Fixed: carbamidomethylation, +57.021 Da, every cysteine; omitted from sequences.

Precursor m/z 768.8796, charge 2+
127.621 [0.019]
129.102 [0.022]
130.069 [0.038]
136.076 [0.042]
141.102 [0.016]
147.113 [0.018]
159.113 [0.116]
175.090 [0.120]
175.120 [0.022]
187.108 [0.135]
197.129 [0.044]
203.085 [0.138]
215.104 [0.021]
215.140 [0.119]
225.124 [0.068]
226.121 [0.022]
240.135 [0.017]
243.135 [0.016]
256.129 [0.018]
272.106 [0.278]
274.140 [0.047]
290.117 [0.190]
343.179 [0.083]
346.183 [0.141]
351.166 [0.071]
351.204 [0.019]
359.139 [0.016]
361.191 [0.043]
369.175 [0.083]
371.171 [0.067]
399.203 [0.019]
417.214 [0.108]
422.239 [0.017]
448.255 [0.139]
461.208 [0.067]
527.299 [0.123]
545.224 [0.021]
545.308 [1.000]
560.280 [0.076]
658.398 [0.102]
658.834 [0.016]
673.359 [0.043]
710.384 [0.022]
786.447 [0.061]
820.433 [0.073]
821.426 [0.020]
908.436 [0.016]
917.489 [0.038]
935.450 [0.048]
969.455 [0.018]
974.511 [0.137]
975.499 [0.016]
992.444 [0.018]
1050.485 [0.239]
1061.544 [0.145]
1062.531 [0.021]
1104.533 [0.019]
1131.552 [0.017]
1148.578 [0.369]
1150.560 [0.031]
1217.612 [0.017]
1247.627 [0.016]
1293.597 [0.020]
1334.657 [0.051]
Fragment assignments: y1 +K (147.113), y3 +GF (351.204), y4 +P (448.255), y5 +P (545.308), y6 +L (658.398), y7 +Q (786.447), y8 +M (917.489), y9 +G (974.511), y10 +S (1061.544), y11 +S (1148.578), y12 +V (1247.627), b2 +MA (203.085), b3 +S (290.117), b10 (992.444), y1-H2O (129.102), y11-NH3 (1131.552), y13-H2O(2+) (658.834), b3-H2O (272.106), b4-H2O (371.171), a2 (175.090), SV-CO internal (159.113), SV internal (187.108), SVS-H2O internal (256.129), SVS internal (274.140), PPGF internal (399.203)
Proposed sequence: MASVSSGMQLPPGFK, confident
PTMs: none; Formula: C67H109N17O20S2; Monoisotopic mass: 1535.7476 Da; Bonds covered: 12 of 14; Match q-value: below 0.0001; From protein: Nucleoid-associated protein YbaB (ybaB, P0A8B7); Location: 92-106

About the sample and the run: The study covers Escherichia coli and Bacillus subtilis subsp. subtilis 6051-HGW. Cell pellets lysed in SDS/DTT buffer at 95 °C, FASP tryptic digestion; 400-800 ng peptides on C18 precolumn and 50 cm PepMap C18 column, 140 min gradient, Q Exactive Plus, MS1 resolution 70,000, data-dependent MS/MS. Sample conditions: strain: K12; material: cells; medium: M9 minimal medium with glucose; treatment: glucose-2-13C labeling; dose: 0% 13C2 glucose (natural abundance). Proteolysis: trypsin. The instrument in this experiment was Q Exactive Plus; ions were fragmented by HCD.